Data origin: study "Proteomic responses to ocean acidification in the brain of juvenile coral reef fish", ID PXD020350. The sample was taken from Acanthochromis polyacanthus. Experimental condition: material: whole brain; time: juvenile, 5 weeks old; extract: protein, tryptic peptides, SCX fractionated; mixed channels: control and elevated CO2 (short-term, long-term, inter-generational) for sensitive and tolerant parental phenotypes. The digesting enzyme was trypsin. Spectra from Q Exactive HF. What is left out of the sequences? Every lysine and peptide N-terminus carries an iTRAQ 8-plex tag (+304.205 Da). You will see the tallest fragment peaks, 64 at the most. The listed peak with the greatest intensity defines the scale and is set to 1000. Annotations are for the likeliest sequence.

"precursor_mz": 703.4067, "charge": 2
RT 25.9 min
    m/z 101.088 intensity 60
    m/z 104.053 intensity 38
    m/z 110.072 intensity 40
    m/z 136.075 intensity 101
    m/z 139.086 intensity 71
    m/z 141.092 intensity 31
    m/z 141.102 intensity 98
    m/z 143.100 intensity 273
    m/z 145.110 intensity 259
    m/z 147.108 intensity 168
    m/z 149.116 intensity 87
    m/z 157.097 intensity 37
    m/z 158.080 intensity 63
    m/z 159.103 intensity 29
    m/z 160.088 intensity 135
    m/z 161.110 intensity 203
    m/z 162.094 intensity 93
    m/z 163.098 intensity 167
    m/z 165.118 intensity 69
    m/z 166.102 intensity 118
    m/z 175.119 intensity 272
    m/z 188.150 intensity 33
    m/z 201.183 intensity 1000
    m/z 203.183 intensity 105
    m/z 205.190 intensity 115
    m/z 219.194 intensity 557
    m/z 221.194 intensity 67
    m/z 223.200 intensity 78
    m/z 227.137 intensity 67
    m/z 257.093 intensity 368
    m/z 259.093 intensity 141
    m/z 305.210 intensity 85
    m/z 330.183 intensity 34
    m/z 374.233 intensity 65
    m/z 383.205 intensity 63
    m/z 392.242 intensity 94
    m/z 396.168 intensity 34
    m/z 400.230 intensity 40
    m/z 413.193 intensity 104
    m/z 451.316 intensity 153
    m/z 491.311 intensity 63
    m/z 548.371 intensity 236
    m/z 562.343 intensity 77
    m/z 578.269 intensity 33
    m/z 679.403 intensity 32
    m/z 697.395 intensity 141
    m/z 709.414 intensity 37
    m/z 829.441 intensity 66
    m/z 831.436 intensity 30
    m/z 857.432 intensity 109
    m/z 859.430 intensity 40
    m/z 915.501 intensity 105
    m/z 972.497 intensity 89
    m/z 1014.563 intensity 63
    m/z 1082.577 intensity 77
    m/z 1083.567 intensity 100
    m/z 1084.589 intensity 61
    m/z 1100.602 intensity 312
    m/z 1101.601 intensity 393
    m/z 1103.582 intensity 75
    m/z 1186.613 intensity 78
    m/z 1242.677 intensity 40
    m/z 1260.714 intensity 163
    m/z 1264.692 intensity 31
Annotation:
175.12 → y1 +R
400.23 → y4 +PAG
697.40 → y7 +PSL
915.50 → y9 +AF
1014.56 → y10 +V
392.24 → b1 +S
491.31 → b2 +V
562.34 → b3 +A
709.41 → b4 +F
383.21 → y4-NH3
305.21 → cleaved tag
Candidates, best first:
- SVAFPSLPAGR (confidence 0.90)
Molecular formula: C57[13C]7H104N17[15N]O17 | Mass error: -3.1 ppm | Cleavages seen: 6 of 10 | From protein: Core histone macro-H2A (A0A3Q1GRN5) | Taxon: Acanthochromis polyacanthus | Precursor neutral mass: 1404.799 Da | Stretches of unproven order: P5-L7, P8-G10